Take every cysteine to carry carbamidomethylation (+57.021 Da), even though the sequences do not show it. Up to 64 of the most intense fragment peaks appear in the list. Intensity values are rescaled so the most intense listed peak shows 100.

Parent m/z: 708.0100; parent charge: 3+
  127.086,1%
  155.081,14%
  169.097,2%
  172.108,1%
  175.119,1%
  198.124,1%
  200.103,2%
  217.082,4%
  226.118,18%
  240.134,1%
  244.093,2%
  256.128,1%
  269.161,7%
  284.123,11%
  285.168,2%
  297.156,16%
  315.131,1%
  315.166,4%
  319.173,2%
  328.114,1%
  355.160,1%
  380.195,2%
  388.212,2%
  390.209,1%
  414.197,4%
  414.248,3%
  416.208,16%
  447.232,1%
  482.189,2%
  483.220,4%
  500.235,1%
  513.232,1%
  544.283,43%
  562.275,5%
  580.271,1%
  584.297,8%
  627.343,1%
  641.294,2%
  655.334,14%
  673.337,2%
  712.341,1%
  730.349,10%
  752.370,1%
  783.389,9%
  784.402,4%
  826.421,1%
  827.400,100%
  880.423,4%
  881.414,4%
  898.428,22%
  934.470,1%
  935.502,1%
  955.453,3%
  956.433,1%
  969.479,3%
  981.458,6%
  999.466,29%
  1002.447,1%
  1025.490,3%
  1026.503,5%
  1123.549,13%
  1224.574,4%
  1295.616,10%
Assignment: RQMPAAQDTPGAAPGQ(+0.98)PGAGSR
How sure: 99%
Intensity explained: 89%; Bond coverage: 17 of 21; Organism: Homo sapiens; Order not fixed by the main ion series: R1-Q2, P4-A5, G15-Q16, G20-S21
Ion assignments:
  127.086,1% (internal-PG-CO)
  155.081,14% (internal-PG)
  169.097,2% (internal-PA)
  172.108,1% (internal-AQ-CO)
  175.119,1% (y1)
  198.124,1% (n/a)
  200.103,2% (internal-AQ)
  217.082,4% (internal-DT)
  226.118,18% (internal-PGA)
  240.134,1% (internal-PAA)
  244.093,2% (internal-QD)
  256.128,1% (internal-TPG)
  269.161,7% (n/a)
  284.123,11% (internal-PGQ(+0.98))
  285.168,2% (b2)
  297.156,16% (internal-PGAA)
  315.131,1% (internal-AQD)
  315.166,4% (n/a)
  319.173,2% (y3)
  328.114,1% (n/a)
  355.160,1% (internal-APGQ(+0.98))
  380.195,2% (n/a)
  388.212,2% (a3)
  390.209,1% (y4)
  414.197,4% (y9²⁺)
  414.248,3% (n/a)
  416.208,16% (b3)
  447.232,1% (y5)
  482.189,2% (n/a)
  483.220,4% (internal-PAAQD)
  500.235,1% (b9²⁺)
  513.232,1% (n/a)
  544.283,43% (y6)
  562.275,5% (y13²⁺)
  580.271,1% (n/a)
  584.297,8% (b5)
  627.343,1% (a6)
  641.294,2% (n/a)
  655.334,14% (b6)
  673.337,2% (n/a)
  712.341,1% (y8-H2O)
  730.349,10% (y8)
  752.370,1% (n/a)
  783.389,9% (b7)
  784.402,4% (n/a)
  826.421,1% (n/a)
  827.400,100% (y9)
  880.423,4% (n/a)
  881.414,4% (y10-NH3)
  898.428,22% (b8)
  934.470,1% (n/a)
  935.502,1% (n/a)
  955.453,3% (n/a)
  956.433,1% (n/a)
  969.479,3% (y11)
  981.458,6% (b9-H2O)
  999.466,29% (b9)
  1002.447,1% (n/a)
  1025.490,3% (n/a)
  1026.503,5% (y12)
  1123.549,13% (y13)
  1224.574,4% (b12)
  1295.616,10% (b13)

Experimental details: Sample species: Homo sapiens. The protease used was trypsin. The experiment used HCD for fragmentation.